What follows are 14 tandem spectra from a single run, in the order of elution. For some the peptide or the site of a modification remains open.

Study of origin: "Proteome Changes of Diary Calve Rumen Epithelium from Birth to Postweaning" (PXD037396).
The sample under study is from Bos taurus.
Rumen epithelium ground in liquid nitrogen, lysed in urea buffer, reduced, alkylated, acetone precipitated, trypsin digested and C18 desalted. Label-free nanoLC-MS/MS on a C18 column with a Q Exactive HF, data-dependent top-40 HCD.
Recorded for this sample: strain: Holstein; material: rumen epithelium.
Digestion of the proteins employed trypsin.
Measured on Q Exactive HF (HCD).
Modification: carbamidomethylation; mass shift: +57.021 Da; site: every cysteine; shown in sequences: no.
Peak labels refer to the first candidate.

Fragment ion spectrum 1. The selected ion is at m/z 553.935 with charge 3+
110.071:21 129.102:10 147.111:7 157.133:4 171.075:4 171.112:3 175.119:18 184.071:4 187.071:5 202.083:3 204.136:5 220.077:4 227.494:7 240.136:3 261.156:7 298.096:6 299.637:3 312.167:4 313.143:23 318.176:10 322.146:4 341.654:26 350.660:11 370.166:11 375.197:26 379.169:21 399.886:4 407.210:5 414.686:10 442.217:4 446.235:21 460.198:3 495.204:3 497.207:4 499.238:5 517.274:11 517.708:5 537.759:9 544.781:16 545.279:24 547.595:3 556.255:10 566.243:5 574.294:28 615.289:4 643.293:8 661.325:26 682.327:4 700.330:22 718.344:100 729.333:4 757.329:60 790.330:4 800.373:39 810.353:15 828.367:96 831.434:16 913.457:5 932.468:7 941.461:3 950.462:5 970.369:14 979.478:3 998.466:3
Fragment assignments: 147.111 = y1+ +K; 204.136 = y2+ +G; 261.156 = y3+ +G; 318.176 = y4+ +G; 375.197 = y5+ +G; 446.235 = y6+ +A; 517.274 = y7+ +A; 574.294 = y8+ +G; 661.325 = y9+ +S; 718.344 = y10+ +G; 831.434 = y11+ +L; 442.217 = b6+; 499.238 = b7+ +G; 556.255 = b8+ +G; 643.293 = b9+ +S; 322.146 = b9++; 350.660 = b10++ +G; 757.329 = b11+ +G; 379.169 = b11++; 828.367 = b12+ +A; 414.686 = b12++; 941.461 = b13+ +L; 998.466 = b14+ +G; 129.102 = y1-H2O+; 700.330 = y10-H2O+; 407.210 = y11-H2O++; 313.143 = b9-H2O++; 341.654 = b10-H2O++; 370.166 = b11-H2O++; 810.353 = b12-H2O+; 729.333 = a11+; 800.373 = a12+; 913.457 = a13+; 547.595 = precursor-H2O+++; 171.112 = int LG; 184.071 = int GGS-H2O; 202.083 = int GGS
Leading candidate: RGGGGGGGSGGALGSGAAGGGGK picked at isotope +1 - 99%

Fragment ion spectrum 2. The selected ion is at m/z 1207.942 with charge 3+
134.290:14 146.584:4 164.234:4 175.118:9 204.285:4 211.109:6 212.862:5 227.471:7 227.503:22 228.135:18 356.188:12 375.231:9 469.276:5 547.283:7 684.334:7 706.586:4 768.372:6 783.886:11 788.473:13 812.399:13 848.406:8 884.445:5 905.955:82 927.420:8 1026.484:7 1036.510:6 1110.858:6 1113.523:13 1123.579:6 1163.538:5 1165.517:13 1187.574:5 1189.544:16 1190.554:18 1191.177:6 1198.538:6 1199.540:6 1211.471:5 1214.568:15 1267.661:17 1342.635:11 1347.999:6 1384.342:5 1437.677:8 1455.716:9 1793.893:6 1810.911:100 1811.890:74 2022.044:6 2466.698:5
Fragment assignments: nothing assigned
Leading candidate: unassigned

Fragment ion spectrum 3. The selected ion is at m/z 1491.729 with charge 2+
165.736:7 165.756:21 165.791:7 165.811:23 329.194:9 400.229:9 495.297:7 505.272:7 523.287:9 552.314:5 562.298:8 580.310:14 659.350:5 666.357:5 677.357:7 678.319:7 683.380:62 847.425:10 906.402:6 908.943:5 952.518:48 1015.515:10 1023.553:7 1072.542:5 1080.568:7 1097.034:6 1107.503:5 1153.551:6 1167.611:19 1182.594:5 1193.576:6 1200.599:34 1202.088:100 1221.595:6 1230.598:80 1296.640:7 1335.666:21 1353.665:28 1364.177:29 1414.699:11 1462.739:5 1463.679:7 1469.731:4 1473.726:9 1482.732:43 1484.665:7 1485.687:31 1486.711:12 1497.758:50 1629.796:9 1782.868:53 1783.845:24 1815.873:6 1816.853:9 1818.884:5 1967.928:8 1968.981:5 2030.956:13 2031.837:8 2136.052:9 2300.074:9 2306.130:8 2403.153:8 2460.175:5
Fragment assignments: nothing assigned
Leading candidate: unknown

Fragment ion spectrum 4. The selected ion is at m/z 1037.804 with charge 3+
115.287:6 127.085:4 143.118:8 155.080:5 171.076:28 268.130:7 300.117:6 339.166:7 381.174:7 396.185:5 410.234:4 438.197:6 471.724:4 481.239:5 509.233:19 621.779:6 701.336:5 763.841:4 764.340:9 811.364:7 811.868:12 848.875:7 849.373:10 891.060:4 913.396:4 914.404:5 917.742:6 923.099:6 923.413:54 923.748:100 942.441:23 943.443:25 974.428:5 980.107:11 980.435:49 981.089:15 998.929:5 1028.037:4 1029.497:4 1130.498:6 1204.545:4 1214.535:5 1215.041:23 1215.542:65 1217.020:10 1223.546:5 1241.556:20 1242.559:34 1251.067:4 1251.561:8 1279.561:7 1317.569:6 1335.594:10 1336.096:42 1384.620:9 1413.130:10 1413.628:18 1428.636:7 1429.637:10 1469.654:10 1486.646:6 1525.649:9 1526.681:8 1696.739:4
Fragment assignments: 1204.545 = y21++; 381.174 = b4+; 438.197 = b5+ +G; 1413.628 = y13-H2O+; 1241.556 = b11-H2O+; 621.779 = b11-NH3++
Leading candidate: EPGPGHEHFRDAPRPDHPPHDGHSPASR and a sodium ion in place of a proton (+21.982 Da), position not fixed by the fragments - 40%; or SVEPTDPERSSPPM(+15.99)LSADDAEYPREYR picked at isotope +1 - 10%; or anything else - 50%
Another sequence also explains some of the peaks.

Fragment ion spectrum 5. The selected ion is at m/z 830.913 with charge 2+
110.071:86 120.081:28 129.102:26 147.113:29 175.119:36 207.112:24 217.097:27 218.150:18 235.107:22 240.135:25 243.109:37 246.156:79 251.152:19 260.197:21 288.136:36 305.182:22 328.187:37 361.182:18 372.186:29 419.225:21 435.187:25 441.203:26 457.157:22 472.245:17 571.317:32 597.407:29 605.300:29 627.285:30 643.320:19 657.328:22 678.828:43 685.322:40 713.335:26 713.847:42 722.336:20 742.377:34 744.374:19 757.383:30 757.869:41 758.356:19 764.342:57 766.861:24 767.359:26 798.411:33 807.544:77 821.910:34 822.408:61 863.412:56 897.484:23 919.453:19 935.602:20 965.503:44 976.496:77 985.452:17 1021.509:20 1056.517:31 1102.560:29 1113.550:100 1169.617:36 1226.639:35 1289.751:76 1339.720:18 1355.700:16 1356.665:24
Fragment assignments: nothing assigned
Leading candidate: unidentified

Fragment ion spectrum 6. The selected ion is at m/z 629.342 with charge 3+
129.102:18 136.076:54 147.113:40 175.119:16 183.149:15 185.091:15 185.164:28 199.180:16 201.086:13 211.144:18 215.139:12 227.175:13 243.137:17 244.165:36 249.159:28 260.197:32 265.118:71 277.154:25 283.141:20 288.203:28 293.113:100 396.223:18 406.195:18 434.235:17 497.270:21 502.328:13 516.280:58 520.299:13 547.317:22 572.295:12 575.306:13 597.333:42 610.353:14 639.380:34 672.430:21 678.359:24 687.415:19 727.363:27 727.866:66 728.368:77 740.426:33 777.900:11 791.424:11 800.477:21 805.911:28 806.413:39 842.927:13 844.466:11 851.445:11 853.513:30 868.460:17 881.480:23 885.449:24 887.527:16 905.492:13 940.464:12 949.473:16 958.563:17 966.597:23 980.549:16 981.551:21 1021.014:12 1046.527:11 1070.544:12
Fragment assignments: 175.119 = y1+ +R; 434.235 = y4+ +GTT; 547.317 = y5+ +I; 678.359 = y6+ +M; 396.223 = y7++ +L; 905.492 = y8+ +N; 868.460 = b9+; 981.551 = b10+ +I; 851.445 = b9-NH3+
Leading candidate: QISRPSAAGINLMIGTTR - 80%; or anything else - 20%

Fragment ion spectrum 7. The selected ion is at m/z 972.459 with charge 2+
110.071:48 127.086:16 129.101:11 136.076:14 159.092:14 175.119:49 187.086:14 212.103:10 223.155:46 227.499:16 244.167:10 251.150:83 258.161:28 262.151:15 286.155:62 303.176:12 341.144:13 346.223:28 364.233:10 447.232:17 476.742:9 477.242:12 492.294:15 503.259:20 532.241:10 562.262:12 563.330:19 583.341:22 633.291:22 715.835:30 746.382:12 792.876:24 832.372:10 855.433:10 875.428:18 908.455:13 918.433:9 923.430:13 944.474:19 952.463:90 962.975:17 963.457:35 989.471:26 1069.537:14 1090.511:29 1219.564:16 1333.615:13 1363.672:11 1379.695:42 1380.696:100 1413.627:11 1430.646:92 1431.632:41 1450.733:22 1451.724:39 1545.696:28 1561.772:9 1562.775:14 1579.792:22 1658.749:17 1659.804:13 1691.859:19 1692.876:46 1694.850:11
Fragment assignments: 175.119 = y1+ +R; 262.151 = y2+ +S; 447.232 = y4+ +AN; 562.262 = y5+ +N(+0.98); 633.291 = y6+ +A; 746.382 = y7+ +I; 875.428 = y8+ +E; 989.471 = y9+ +N; 1090.511 = y10+ +T; 1219.564 = y11+ +E; 1333.615 = y12+ +N; 1430.646 = y13+ +P; 715.835 = y13++; 1545.696 = y14+ +D; 1658.749 = y15+ +L; 286.155 = b2+ +VW; 1413.627 = y13-NH3+; 258.161 = a2+; 963.457 = precursor-H2O++; 341.144 = int PNE; 159.092 = immonium W
Leading candidate: VWLDPNETNEIAN(+0.98)ANSR - 98%

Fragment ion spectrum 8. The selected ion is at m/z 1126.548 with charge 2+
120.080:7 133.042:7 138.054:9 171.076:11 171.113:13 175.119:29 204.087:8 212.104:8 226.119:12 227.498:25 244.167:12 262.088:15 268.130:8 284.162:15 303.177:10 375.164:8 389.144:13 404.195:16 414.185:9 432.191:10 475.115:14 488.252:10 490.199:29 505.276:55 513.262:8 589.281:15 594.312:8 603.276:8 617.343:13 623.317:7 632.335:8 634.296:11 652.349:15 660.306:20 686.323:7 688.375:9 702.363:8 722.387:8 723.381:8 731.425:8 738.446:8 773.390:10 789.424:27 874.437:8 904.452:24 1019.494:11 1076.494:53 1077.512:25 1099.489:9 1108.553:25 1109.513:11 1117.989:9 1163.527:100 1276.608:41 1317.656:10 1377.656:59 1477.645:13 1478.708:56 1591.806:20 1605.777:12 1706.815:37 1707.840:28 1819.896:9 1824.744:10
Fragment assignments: 175.119 = y1+ +R; 303.177 = y2+ +Q; 617.343 = y5+ +SNI; 688.375 = y6+ +A; 789.424 = y7+ +T; 904.452 = y8+ +D; 1019.494 = y9+ +D; 1076.494 = y10+ +G; 1163.527 = y11+ +S; 1276.608 = y12+ +L; 1377.656 = y13+ +T; 1478.708 = y14+ +T; 1591.806 = y15+ +L; 1706.815 = y16+ +D; 1819.896 = y17+ +I; 171.113 = b2+ +AV; 432.191 = b4+ +TC; 660.306 = b6+ +ID; 773.390 = b7+ +L; 874.437 = b8+ +T; 414.185 = b4-H2O+; 244.167 = a3+; 404.195 = a4+; 262.088 = int TC; 490.199 = int TCID; 133.042 = immonium C(cam)
Leading candidate: AVTCIDLTTLSGDDTASNIQR picked at isotope +1 - 99%

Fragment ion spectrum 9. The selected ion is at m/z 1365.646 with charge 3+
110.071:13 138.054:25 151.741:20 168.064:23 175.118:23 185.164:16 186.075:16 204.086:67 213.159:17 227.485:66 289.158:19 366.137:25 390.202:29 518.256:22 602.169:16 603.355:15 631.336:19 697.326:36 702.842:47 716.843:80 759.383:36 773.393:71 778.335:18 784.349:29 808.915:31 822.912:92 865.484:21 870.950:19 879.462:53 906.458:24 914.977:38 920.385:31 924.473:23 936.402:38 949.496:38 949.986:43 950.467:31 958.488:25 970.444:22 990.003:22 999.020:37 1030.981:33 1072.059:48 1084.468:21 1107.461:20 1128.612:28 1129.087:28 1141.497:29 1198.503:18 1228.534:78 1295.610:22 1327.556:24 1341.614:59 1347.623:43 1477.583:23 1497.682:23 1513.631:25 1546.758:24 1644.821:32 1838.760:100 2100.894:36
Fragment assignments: 778.335 = y6+; 936.402 = y8+ +AS; 1198.503 = y10+ +FD; 1838.760 = y16+; 213.159 = b2+ +LV; 924.473 = b9+; 1295.610 = b12+ +EQN; 716.843 = b13++ +H; 773.393 = b14++ +L; 1644.821 = b15+ +V; 822.912 = b15++; 879.462 = b16++ +I; 914.977 = b17++ +A; 958.488 = b18++ +S; 1072.059 = b20++ +VQ; 1128.612 = b21++ +L; 603.355 = b6-H2O+; 906.458 = b9-H2O+; 518.256 = b10-H2O++; 870.950 = b16-NH3++; 949.496 = b18-H2O++; 949.986 = b18-NH3++; 999.020 = b19-H2O++; 185.164 = a2+; 110.071 = immonium H
Leading candidate: LVLGTHTSDEQNHLVIASVQLPNDDAQFDASHYDSEK picked at isotope +1 - 80%; or LVLGTHTSDEQNHLVIASVQLPN(+0.98)DDAQFDASHYDSEK - 5%; or anything else - 15%

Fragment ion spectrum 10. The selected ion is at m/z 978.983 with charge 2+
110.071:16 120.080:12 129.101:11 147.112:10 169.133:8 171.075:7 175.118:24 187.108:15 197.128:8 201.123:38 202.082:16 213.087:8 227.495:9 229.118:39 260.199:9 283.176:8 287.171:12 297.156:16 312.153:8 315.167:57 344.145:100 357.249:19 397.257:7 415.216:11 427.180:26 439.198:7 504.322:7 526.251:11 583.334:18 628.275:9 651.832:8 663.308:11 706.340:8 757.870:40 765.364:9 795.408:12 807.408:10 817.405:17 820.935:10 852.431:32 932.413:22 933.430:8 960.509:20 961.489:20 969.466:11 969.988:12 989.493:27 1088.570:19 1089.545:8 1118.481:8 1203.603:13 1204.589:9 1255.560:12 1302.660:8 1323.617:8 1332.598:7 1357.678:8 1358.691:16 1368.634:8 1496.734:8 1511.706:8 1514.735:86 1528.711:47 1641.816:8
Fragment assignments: 147.112 = y1+ +K; 260.199 = y2+ +L; 397.257 = y3+ +H; 583.334 = y4+ +W; 795.408 = y6+ +PD; 852.431 = y7+ +G; 989.493 = y8+ +H; 1088.570 = y9+ +V; 1203.603 = y10+ +D; 1302.660 = y11+ +V; 651.832 = y11++; 1514.735 = y13+ +PD; 757.870 = y13++; 807.408 = y14++ +V; 229.118 = b2+ +DI; 344.145 = b3+ +D; 129.101 = y1-H2O+; 1496.734 = y13-H2O+; 201.123 = a2+; 169.133 = int VP-CO; 197.128 = int VP; 213.087 = int PD; 312.153 = int DVP; 427.180 = int DVPD; 526.251 = int PDVDV; 663.308 = int PDVDVH; 110.071 = immonium H
Leading candidate: DIDVPDVDVHGPDWHLK - 99%

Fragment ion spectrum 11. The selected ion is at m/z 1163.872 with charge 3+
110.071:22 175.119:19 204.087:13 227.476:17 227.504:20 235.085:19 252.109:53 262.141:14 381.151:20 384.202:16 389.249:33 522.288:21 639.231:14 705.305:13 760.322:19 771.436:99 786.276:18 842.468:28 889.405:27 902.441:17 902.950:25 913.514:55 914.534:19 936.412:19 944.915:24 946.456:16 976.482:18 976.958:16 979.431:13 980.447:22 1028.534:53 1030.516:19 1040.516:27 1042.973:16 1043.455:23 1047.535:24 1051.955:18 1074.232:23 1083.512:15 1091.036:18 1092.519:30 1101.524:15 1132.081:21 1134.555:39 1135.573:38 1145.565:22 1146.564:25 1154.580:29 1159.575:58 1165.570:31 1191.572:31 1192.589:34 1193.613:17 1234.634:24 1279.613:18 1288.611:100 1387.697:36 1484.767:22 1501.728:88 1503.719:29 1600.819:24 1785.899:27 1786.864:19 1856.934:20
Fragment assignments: 175.119 = y1+ +R; 389.249 = y3+ +LT; 771.436 = y7+; 842.468 = y8+ +A; 913.514 = y9+ +A; 1028.534 = y10+ +D; 1159.575 = y11+ +M; 1288.611 = y12+ +E; 1387.697 = y13+ +V; 1501.728 = y14+ +N; 1600.819 = y15+ +V; 1785.899 = y17+ +GQ; 1856.934 = y18+ +A; 252.109 = b2+ +NH; 381.151 = b3+ +E; 639.231 = b5+ +EE; 786.276 = b6+ +M(+15.99); 760.322 = b12++; 944.915 = b16++; 976.482 = y19-H2O++; 1040.516 = y20-H2O++; 1279.613 = y24-NH3++; 235.085 = b2-NH3+; 936.412 = b16-NH3++; 1042.973 = b18-NH3++; 110.071 = immonium H
Leading candidate: NHEEEM(+15.99)KEFSNQLAGQVNVEMDAAPAVDLTR picked at isotope +1 - 90%

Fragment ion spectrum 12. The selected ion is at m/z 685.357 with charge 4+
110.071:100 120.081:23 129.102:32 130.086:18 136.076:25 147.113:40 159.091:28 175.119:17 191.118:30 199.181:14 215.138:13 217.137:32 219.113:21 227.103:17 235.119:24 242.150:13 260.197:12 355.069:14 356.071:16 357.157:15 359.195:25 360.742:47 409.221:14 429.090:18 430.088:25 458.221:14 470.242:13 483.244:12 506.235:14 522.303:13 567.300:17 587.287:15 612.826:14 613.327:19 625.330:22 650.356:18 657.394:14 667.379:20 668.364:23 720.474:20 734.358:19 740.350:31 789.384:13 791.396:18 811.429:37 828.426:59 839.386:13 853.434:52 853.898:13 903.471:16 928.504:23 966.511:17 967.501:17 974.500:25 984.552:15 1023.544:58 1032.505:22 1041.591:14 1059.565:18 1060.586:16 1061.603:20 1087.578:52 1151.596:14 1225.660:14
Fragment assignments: 147.113 = y1+ +K; 260.197 = y2+ +L; 720.474 = y6+; 360.742 = y6++; 1061.603 = y9+ +PED; 409.221 = b4+; 522.303 = b5+ +I; 650.356 = b6+ +Q; 789.384 = b14++; 129.102 = y1-H2O+; 130.086 = y1-NH3+; 967.501 = b9-H2O+; 506.235 = int PDHGV; 110.071 = immonium H; 120.081 = immonium F; 159.091 = immonium W
Leading candidate: AVTHIQFTSWPDHGVPEDPHLLLK picked at isotope +1 - 90%

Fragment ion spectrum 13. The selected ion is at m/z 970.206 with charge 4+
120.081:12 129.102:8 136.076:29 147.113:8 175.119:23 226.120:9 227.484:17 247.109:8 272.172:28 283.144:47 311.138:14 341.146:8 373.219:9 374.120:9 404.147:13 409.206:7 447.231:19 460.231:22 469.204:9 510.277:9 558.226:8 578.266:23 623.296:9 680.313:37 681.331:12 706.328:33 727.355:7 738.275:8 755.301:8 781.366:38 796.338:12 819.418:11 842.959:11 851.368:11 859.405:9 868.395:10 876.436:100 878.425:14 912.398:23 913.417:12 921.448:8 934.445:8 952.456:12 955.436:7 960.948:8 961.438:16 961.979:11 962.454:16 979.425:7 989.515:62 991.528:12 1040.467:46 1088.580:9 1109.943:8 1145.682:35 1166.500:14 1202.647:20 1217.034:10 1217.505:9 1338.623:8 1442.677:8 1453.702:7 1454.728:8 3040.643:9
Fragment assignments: 175.119 = y1+ +R; 272.172 = y2+ +P; 460.231 = y4+ +GM; 623.296 = y5+ +Y; 680.313 = y6+ +G; 781.366 = y7+ +T; 912.398 = y8+ +M; 1040.467 = y10+ +AG; 311.138 = b2+ +YF; 755.301 = b6+; 868.395 = b7+ +L; 738.275 = b6-NH3+; 851.368 = b7-NH3+; 979.425 = b8-NH3+; 283.144 = a2+; 120.081 = immonium F; 136.076 = immonium Y
Leading candidate: YFSDNQLQEGKN(+0.98)VIGLQMGTNRGASQAGMTGYGMPR - 35%; or YFSDNQLQEGKNVIGLQMGTN(+0.98)RGASQAGMTGYGMPR - 20%; or YFSDNQLQEGKNVIGLQMGTNRGASQAGMTGYGMPR picked at isotope +1 - 20%; or YFSDNQLQ(+0.98)EGKNVIGLQMGTNRGASQAGMTGYGMPR - 5%; or anything else - 20%
The 1 Da shift has two readings: isotope or deamidation.

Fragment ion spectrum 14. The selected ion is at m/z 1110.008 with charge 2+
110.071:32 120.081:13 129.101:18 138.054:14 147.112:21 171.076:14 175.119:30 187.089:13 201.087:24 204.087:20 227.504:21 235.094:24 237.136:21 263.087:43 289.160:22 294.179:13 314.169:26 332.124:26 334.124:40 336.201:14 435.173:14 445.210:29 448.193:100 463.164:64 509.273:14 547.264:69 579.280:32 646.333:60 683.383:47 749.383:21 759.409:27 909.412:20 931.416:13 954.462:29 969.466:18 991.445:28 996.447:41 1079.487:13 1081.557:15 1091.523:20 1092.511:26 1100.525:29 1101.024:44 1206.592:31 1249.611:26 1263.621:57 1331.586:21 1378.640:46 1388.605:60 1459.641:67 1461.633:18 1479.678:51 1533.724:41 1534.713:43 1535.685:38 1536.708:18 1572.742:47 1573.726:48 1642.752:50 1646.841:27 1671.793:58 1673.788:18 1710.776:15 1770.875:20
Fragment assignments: 147.112 = y1+ +K; 579.280 = y5+; 749.383 = y7+ +GI; 909.412 = y8+ +C; 996.447 = y9+ +S; 1206.592 = y11+ +PI; 1263.621 = y12+ +G; 1378.640 = y13+ +N(+0.98); 1479.678 = y14+ +T; 1642.752 = y15+ +Y; 263.087 = b2+ +MM; 334.124 = b3+ +A; 463.164 = b4+ +E; 129.101 = y1-H2O+; 1091.523 = y10-H2O+; 1092.511 = y10-NH3+; 969.466 = y18-H2O++; 235.094 = a2+; 435.173 = a4+; 314.169 = int AEI; 332.124 = int MAE; 445.210 = int MAEI
Leading candidate: MMAEIYTN(+0.98)GPISCGIMATEK picked at isotope +1 - 90%